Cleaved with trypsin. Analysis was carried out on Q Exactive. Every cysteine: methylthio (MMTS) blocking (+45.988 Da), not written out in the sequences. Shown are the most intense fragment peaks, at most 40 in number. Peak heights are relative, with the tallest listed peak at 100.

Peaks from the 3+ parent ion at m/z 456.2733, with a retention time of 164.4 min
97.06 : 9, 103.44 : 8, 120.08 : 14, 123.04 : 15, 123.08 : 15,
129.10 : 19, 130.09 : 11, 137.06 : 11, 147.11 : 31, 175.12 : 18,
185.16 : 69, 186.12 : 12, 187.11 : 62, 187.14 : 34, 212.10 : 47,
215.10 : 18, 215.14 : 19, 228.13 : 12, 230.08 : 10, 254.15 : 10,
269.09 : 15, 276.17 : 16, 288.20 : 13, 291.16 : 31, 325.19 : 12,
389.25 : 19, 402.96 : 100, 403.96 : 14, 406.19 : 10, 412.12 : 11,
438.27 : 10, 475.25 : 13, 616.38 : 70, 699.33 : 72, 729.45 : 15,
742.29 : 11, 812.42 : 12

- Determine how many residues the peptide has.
  Length: 12 residues.

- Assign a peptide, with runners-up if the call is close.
  #1 DVVPNLLNLLTR - 0.99

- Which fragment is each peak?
  175.12 y1 +R
276.17 y2 +T
389.25 y3 +L
616.38 y5 +NL
729.45 y6 +L
215.10 b2 +DV
186.12 y3-H2O²⁺
187.11 a2
325.19 int(PNL)
438.27 int(PNLL)

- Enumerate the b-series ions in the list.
  b2.

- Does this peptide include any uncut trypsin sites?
  Zero missed sites.

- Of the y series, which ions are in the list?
  y1, y2, y3, y5 and y6.